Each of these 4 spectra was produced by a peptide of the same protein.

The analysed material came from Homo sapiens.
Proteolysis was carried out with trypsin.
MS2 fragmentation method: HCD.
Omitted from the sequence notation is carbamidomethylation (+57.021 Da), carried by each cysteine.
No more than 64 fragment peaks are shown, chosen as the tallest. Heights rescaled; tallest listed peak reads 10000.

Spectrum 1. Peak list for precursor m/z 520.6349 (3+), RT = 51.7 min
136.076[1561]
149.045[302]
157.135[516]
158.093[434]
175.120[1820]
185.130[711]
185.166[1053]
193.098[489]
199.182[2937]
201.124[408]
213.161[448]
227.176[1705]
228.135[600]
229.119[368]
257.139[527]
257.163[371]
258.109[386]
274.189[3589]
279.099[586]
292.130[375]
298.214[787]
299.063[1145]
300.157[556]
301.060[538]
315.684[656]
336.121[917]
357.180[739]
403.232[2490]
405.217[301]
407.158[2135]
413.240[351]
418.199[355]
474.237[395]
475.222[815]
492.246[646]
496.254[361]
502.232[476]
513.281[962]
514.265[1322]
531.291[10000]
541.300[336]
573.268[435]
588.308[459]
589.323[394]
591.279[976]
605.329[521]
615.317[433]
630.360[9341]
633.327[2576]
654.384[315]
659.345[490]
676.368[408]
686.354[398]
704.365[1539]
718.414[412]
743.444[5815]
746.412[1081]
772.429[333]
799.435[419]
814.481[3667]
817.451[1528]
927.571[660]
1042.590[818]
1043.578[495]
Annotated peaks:
ion	m/z
y1	175.120
y2	274.189
y3	403.232
y4	531.291
y5	630.360
y5^2+	315.684
y6	743.444
y7	814.481
y8	927.571
y9	1042.590
b2	227.176
b3	298.214
b6	633.327
b7	746.412
b8	817.451
y1-NH3	158.093
y2-NH3	257.163
y4-H2O	513.281
y4-NH3	514.265
b6-H2O	615.317
b8-H2O	799.435
a2	199.182
a6	605.329
a7	718.414
int. LA-CO	157.135
int. LA	185.130
int. LV-CO	185.166
int. DL-CO	201.124
int. LV	213.161
int. VQ	228.135
int. DL	229.119
int. QE	258.109
int. YD	279.099
int. AGY	292.130
int. DLA	300.157
int. GYD	336.121
int. VQE	357.180
int. LAGY	405.217
int. AGYD	407.158
int. DLAL	413.240
Y immonium	136.076
Candidates:
1) ILAGYDLALVQEVR	99%

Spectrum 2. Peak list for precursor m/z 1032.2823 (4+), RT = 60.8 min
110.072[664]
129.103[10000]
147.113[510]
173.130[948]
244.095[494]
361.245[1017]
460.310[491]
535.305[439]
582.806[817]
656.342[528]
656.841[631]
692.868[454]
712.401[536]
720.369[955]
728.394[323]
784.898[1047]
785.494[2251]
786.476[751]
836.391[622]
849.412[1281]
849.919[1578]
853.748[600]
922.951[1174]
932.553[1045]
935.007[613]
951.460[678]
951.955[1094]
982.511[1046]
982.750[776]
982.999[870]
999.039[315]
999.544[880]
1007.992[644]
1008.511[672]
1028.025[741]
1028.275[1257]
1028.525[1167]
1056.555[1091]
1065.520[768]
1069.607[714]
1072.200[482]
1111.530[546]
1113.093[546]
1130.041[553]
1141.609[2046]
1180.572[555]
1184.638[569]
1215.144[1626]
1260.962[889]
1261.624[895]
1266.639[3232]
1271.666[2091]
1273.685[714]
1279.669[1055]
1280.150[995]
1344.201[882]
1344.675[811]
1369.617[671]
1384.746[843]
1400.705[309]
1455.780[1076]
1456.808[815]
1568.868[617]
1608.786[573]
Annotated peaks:
ion	m/z
y1	147.113
y3	361.245
y4	460.310
y8	932.553
y9	1069.607
y9^2+	535.305
y10	1184.638
y11	1271.666
y12	1384.746
y12^2+	692.868
y13	1455.780
y13^2+	728.394
y14	1568.868
y17^2+	935.007
y18^2+	999.039
y19^2+	1056.555
y20^2+	1113.093
y21^2+	1141.609
y22^2+	1215.144
y23^2+	1279.669
y24^2+	1344.201
y28^3+	1072.200
y34^3+	1266.639
b7	712.401
b11^2+	582.806
b12^2+	656.342
b13^2+	720.369
b14^2+	784.898
b15^2+	849.412
b16^2+	922.951
b17^2+	951.460
b18^2+	1007.992
b19^2+	1065.520
y1-H2O	129.103
a2	173.130
parent-NH3^4+	1028.025
int. DQ	244.095
H immonium	110.072
b12^2+ isotope	656.841
b15^2+ isotope	849.919
b17^2+ isotope	951.955
parent-NH3^4+ isotope	1028.275
parent-NH3^4+ 2nd isotope	1028.525
Candidates:
1) SLKPQSATVHDFQEEFGLDQTQALAISDHFPVEVTLK	99%

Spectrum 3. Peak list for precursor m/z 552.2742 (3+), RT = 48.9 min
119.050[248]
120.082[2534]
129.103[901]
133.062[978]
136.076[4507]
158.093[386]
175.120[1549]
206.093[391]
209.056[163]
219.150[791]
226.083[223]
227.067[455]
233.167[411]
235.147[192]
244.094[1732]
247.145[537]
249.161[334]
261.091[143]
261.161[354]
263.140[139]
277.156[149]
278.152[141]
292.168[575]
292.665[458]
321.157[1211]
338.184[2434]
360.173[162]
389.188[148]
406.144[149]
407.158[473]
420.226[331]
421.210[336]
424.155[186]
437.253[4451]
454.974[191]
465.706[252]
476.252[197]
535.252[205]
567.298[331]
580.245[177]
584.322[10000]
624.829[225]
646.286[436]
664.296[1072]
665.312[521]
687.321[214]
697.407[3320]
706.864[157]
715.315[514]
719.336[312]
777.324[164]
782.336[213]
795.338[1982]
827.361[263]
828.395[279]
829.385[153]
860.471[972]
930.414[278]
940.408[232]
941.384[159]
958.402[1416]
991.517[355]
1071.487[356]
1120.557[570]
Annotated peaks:
ion	m/z
y1	175.120
y2	338.184
y3	437.253
y4	584.322
y4^2+	292.665
y5	697.407
y6	860.471
y7	991.517
y8	1120.557
y9^2+	624.829
b2	244.094
b3	407.158
b4	535.252
b5	664.296
b6	795.338
b7	958.402
b8	1071.487
y1-NH3	158.093
y2-NH3	321.157
y3-NH3	420.226
y4-NH3	567.298
b2-H2O	226.083
b2-NH3	227.067
b5-H2O	646.286
b6-H2O	777.324
b7-NH3	941.384
int. FV-CO	219.150
int. LF-CO	233.167
int. VY-CO	235.147
int. FV	247.145
int. YL-CO	249.161
int. EM	261.091
int. LF	261.161
int. VY	263.140
int. YL	277.156
int. YK	292.168
int. KEM	389.188
int. EMY-H2O	406.144
int. YKE	421.210
int. EMY	424.155
F immonium	120.082
Y immonium	136.076
Candidates:
1) DQYKEMYLFVYR	99%

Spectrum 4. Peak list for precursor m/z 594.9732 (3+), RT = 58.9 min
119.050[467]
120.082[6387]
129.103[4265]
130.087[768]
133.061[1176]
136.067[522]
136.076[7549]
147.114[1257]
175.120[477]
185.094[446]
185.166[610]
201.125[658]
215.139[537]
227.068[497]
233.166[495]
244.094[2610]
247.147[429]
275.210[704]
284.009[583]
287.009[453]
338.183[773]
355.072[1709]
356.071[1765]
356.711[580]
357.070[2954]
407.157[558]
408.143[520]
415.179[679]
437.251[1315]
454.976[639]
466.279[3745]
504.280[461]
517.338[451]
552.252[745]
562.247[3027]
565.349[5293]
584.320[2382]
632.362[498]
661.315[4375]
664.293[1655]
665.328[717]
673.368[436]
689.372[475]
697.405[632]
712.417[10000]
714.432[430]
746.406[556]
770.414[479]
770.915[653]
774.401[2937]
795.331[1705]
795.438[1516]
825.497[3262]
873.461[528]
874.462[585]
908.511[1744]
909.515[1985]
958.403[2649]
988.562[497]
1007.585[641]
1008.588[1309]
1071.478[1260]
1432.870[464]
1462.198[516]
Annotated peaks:
ion	m/z
y1	147.114
y3	466.279
y4	565.349
y5	712.417
y5^2+	356.711
y6	825.497
y7	988.562
y11^2+	770.414
b2	244.094
b3	407.157
b5	664.293
b6	795.331
b7	958.403
b8	1071.478
y1-H2O	129.103
y1-NH3	130.087
b2-NH3	227.068
int. FV	247.147
int. YKEM	552.252
F immonium	120.082
Y immonium	136.076
y11^2+ isotope	770.915
Candidates:
1) DQYKEMYLFVYRK	99%

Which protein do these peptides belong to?
Deoxyribonuclease-1-like 2 (DNASE1L2, Q92874).

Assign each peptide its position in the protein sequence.
ILAGYDLALVQEVR (49-62), DQYKEMYLFVYR (95-106), DQYKEMYLFVYRK (95-107), SLKPQSATVHDFQEEFGLDQTQALAISDHFPVEVTLK (260-296).

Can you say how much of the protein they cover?
The peptides include 64 of the 299 residues of the protein (21%).